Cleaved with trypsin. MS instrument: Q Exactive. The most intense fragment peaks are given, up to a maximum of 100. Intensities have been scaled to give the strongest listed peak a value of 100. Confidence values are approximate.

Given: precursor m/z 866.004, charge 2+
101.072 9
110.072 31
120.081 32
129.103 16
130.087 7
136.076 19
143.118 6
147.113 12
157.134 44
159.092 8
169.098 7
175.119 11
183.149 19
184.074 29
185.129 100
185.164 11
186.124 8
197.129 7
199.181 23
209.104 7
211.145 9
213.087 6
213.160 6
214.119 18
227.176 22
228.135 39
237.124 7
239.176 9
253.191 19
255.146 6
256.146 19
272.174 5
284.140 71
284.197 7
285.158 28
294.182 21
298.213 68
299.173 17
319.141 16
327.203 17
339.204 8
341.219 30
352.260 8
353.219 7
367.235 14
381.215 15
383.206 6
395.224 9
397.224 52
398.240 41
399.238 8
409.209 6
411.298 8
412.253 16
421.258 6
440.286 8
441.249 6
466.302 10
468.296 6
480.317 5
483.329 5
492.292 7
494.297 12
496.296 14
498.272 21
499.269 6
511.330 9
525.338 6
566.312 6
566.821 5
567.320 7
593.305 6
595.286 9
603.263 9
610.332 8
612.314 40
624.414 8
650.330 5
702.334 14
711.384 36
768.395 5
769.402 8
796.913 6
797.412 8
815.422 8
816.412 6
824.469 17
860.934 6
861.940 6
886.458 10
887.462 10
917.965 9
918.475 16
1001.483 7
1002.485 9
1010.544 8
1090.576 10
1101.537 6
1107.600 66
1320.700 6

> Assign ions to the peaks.
120.081: Imm-F
129.103: y1-H2O
130.087: y1-NH3
147.113: y1
157.134: a2
159.092: Imm-W
185.129: b2
294.182: y2
298.213: b3
319.141: NGF internal
327.203: INV internal
341.219: IIN internal
383.206: VPW internal
397.224: PWI internal
399.238: WIV internal
411.298: b4
440.286: IINV internal
441.249: y3
496.296: VPWI internal
498.272: y4
525.338: b5
595.286: y5-NH3
610.332: PWIVN internal
612.314: y5
624.414: b6
711.384: y6
824.469: y7
1010.544: y8
1090.576: y9-NH3
1107.600: y9
1320.700: y11

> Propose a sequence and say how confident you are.
ALIINVPWIVNGFFK
Certainty: almost certain
Could also be: none

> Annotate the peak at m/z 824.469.
For m/z 824.469, the assignment is y7: the last 7 residues (IVNGFFK), charge 1+.

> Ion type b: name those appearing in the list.
b2, b3, b4, b5 and b6.

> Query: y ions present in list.
y1, y2, y3, y4, y5, y6, y7, y8, y9 and y11.

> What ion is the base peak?
Ion b2 is the peak at m/z 185.129: the first 2 residues (AL), charge 1+.